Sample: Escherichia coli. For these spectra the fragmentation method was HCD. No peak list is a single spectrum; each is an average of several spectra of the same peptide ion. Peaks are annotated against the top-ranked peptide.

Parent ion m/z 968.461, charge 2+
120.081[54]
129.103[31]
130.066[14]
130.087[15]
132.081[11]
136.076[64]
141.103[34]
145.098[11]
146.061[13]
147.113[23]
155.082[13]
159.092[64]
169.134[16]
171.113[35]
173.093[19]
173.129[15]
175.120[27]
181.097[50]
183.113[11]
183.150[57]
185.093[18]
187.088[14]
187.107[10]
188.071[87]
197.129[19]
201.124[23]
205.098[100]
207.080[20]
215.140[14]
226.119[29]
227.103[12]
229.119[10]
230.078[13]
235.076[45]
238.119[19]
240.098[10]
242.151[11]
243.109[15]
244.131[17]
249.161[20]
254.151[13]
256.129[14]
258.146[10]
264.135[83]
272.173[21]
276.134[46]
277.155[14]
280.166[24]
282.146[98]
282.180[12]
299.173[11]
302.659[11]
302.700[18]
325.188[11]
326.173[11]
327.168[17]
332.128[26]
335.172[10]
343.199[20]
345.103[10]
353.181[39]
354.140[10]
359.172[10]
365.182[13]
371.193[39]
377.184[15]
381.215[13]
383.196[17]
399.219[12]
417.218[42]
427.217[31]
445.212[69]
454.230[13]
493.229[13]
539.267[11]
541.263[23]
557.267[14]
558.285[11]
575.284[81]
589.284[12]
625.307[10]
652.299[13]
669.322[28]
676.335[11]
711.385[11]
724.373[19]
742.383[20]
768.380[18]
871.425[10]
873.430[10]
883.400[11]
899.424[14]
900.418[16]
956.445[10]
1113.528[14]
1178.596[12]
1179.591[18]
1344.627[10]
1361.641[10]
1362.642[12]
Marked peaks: imm(F) = 120.081; imm(W) = 159.092; y1-H2O = 187.088; y1 = 205.098; a2 = 207.080; b2 = 235.076; y2 = 276.134; b3 = 332.128; y3-H2O = 359.172; internal-PTTA = 371.193; y3 = 377.184; b4-CH4SO = 381.215; a4 = 417.218; internal-PTVE = 427.217; b4 = 445.212; internal-PTVEN = 541.263; y5 = 575.284; b6-H2O = 625.307; internal-PTVENQ = 669.322; y6 = 676.335; b7-H2O = 724.373; b7 = 742.383; b8 = 871.425; b10 = 1113.528; b12-NH3 = 1344.627; b12 = 1361.641; b12 isotope = 1362.642
First choice: M[+15.9949]SPLPTVENQFTPTTAW
How sure: 0.99
Other contenders: none close
Mods: oxidation on M1; Elemental formula: C87H130N20O28S; Theoretical neutral mass: 1934.9084 Da; Matched intensity: 36%; From protein: Outer membrane protein assembly factor BamB (bamB, P77774); Residues whose order the peaks leave open: M1-S2, P5-V7, N9-Q10, P13-T14